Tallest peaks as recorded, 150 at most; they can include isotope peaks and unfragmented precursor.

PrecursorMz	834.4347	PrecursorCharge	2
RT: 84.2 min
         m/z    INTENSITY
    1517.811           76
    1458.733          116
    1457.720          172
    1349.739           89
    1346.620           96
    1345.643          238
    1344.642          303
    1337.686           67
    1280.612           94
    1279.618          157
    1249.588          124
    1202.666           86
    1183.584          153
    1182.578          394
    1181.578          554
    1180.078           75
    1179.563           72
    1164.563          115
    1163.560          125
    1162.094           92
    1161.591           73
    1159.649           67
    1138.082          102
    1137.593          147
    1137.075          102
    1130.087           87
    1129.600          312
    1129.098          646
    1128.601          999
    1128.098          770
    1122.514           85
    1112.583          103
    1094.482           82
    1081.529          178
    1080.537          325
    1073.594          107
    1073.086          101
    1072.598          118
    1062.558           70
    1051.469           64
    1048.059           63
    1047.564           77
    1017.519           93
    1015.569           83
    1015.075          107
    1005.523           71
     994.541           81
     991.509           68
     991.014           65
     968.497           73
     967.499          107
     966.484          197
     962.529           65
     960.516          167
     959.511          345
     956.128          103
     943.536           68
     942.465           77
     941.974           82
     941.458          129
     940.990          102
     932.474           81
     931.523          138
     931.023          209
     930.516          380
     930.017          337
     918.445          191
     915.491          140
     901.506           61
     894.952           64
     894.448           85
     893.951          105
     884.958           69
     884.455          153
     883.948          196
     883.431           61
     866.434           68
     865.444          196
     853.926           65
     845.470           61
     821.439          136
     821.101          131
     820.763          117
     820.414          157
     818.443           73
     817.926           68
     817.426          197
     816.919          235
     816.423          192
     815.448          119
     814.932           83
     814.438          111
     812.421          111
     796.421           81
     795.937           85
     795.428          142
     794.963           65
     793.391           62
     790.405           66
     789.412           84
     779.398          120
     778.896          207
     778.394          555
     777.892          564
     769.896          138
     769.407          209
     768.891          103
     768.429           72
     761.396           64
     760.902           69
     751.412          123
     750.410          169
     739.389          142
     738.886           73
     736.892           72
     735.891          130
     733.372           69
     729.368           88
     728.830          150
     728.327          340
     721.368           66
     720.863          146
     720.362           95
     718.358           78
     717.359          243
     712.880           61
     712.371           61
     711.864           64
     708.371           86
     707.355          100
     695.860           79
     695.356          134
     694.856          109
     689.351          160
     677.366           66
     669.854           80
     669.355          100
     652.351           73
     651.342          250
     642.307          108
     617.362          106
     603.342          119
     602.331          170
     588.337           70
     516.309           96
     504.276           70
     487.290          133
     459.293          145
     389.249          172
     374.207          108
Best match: LPLYTNTDVFDTLR (confident)
Modifications: none | Chemical formula: C76H118N18O24 | Monoisotopic mass: 1666.8566 Da | Matched intensity: 31% | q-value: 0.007 | Observed mass: 1666.855 Da | Specificity: one end was not made by the enzyme | Order taken from the database: T12-R14
Explained peaks: 777.892 y13^2; 778.394 y13^2 iso1; 1181.578 y10; 1182.578 y10 iso1; 1080.537 y9; 1344.642 y11; 651.342 y5; 1345.643 y11 iso1; 778.896 y13^2 iso2; 966.484 y8; 865.444 y7; 918.445 b8; 1457.720 y12; 389.249 y3; 750.410 y6; 1279.618 b11; 1183.584 y10 iso2; 720.863 y12-NH3^2; 459.293 a4; 487.290 b4; 1163.560 y10-H2O; 751.412 y6 iso1; 779.398 y13^2 iso3; 1458.733 y12 iso1; 1164.563 y10-H2O iso1; 374.207 PLY internal; 768.891 y13-H2O^2; 720.362 y12-H2O^2; 1280.612 b11 iso1; 1017.519 b9; 729.368 y12^2; 652.351 y5 iso1; 504.276 y4; 588.337 b5; 721.368 y12-NH3^2 iso1

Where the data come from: The peptides come from proteins digested with trypsin. MS/MS on LTQ Orbitrap Velos, fragmentation by CID.